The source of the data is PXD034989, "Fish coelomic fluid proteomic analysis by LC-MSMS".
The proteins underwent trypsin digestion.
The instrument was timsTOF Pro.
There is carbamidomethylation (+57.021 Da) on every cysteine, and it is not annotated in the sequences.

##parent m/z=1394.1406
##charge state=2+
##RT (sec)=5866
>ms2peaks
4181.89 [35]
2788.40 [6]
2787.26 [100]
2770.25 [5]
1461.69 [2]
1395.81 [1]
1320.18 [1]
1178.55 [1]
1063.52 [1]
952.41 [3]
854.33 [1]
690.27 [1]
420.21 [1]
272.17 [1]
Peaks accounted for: 272.17 = y2, 952.41 = b8, 1063.52 = y9, 1178.55 = y10, 1461.69 = y12
Best match: NPDTDFYVLFNPWDPADVVYM(ox)PR
Chance of being right: 90%
Also possible: none close
Mods: oxidation on M21
Formula: C130H179N29O38S
Calculated monoisotopic mass: 2786.2687 Da
Mass error: -0.7 ppm
Share of listed intensity explained: 6%
Cleavages seen: 5 of 22
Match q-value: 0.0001
Residues the ladder does not order: N1-V8, L9-N11, P12-W13, P15-M21, P22-R23